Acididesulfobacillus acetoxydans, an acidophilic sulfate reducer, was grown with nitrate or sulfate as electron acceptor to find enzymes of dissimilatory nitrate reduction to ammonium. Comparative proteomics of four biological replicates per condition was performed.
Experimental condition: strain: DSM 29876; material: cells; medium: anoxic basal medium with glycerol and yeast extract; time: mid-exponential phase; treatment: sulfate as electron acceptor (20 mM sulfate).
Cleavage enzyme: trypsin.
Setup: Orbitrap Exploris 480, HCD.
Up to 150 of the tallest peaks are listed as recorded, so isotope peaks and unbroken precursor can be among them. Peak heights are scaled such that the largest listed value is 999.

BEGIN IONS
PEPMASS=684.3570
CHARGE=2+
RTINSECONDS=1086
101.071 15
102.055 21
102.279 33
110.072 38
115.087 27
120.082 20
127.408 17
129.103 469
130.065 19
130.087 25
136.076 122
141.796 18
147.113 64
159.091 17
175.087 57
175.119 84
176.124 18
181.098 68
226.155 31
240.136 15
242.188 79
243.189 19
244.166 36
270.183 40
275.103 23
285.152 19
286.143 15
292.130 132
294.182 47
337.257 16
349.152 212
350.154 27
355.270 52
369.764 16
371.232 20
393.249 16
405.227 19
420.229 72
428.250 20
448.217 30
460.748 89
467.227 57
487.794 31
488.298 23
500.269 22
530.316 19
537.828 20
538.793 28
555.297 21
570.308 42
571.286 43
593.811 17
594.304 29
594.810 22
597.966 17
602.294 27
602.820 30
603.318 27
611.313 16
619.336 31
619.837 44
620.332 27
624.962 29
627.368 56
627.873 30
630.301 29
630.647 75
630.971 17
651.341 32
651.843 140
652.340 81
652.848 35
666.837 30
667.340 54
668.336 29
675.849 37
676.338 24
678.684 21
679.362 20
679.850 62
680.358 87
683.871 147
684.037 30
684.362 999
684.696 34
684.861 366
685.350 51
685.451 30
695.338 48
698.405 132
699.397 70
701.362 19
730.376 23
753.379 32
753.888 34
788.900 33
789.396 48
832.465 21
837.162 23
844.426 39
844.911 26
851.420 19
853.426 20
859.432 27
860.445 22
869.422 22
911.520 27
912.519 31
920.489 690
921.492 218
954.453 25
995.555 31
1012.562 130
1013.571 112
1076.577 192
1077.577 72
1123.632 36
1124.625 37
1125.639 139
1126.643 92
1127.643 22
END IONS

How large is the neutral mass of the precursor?
It comes to 1366.699 Da, via (m/z − 1.00728) × 2.

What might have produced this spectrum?
YQGVPKLDYER
Probability: 99%

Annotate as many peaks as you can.
* 101.071 = imm Q
* 102.055 = imm E
* 136.076 = imm Y
* 175.119 = y(1)
* 176.124 = y(1) isotope
* 275.103 = b(2)-NH3
* 292.130 = b(2)
* 349.152 = b(3)
* 350.154 = b(3) isotope
* 420.229 = a(4)
* 448.217 = b(4)
* 460.748 = y(7)++
* 467.227 = y(3)
* 538.793 = y(9)++
* 593.811 = y(10)-H2O++
* 594.304 = y(10)-NH3++
* 594.810 = y(10)-NH3++ isotope
* 602.820 = y(10)++
* 603.318 = y(10)++ isotope
* 695.338 = y(5)
* 920.489 = y(7)
* 921.492 = y(7) isotope
* 1076.577 = y(9)
* 1077.577 = y(9) isotope
Probably mixed in: IKITNVPAHVFK (2+, m/z 683.92): y(1) 147.113, b(2) 242.188, y(2) 294.182, b(3) 355.270, y(3) 393.249, y(6) 698.405, y(8) 911.520, y(9) 1012.562, y(10) 1125.639